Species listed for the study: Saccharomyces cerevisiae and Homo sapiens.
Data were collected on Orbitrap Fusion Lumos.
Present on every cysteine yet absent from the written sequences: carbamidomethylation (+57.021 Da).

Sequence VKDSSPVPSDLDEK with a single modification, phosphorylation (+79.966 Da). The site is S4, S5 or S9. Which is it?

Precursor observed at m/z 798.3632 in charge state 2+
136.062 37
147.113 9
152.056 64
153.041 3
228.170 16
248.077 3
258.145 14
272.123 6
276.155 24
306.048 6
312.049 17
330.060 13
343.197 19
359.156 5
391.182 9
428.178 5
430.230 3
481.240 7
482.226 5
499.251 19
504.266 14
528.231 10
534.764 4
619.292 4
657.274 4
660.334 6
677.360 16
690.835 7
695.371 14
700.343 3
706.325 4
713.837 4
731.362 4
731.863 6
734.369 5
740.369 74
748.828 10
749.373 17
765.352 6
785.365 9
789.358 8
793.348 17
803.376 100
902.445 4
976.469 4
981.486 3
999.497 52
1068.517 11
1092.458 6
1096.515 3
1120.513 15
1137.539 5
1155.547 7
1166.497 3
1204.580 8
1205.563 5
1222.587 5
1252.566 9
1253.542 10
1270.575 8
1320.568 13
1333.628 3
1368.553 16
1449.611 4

The ions b4 at 430.230 and y10 at 1166.497 fit S5 and not S4. A modification at S5 accounts for b7 at 793.348, y7 at 803.376 and y9 at 999.497, whereas one at S9 does not. Result: site S5, VKDSS[Phospho]PVPSDLDEK.

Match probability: 0.99
Peak identities: y7 803.376, y9 999.497, y2 276.155, b3 343.197, b5-H3PO4 499.251, b7 793.348, parent-H3PO4(2+) 749.373, b2 228.170, y12 1368.553, y4 504.266, b7-H3PO4 695.371, y2-H2O 258.145, b12 1320.568, y10-H3PO4 1068.517, y13(2+) 748.828, internal PSDLD 528.231, y7-H2O 785.365, y3 391.182, y1 147.113, parent-H2O(2+) 789.358, y12-H3PO4 1270.575, y11-H3PO4 1155.547, a7 765.352, b10 1092.458, b12-H3PO4 1222.587, b13 1449.611, y10-H3PO4(2+) 534.764, internal PSDLDE 657.274, y8 902.445, y5 619.292, y6 706.325, b4 430.230, y9-H2O 981.486, y10 1166.497